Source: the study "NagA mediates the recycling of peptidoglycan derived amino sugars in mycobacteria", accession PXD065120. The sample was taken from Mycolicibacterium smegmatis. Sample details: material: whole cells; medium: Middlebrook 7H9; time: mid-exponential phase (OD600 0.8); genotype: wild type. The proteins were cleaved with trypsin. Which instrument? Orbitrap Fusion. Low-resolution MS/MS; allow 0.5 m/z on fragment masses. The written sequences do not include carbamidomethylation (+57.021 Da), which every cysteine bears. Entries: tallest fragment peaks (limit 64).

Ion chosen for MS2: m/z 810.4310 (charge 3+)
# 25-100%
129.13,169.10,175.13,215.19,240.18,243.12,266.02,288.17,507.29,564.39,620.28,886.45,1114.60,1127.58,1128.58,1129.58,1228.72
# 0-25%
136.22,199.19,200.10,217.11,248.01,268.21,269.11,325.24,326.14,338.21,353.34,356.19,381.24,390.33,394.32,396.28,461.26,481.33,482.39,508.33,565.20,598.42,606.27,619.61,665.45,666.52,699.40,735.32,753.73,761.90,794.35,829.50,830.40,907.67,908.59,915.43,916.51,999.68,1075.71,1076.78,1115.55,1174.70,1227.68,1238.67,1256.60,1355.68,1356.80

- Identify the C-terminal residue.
  R, that is, arginine.

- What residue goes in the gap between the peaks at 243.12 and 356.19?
  Peak-to-peak difference 113.07; matches leucine or isoleucine (L/I), residue mass 113.08.

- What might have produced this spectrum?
  EILAKPAALPAVQPDTDTHASAGR - high

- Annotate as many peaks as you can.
  y1 175.13
a2 215.19
b2 243.12
b3-H2O 338.21
b3 356.19
y4 390.33
y5 461.26
y11(2+) 564.39
y6 598.42
y7 699.40
y15(2+) 761.90
b8 794.35
b9 or b18-H2O(2+) 907.67
y9 915.43
b11 1075.71
y11 1127.58
y11 M+1 1128.58
b12 1174.70

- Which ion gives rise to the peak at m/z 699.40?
  m/z 699.40 = y7; the last 7 residues (THASAGR), charge 1+.

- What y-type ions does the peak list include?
  y1, y4, y5, y6, y7, y9, y11 and y15.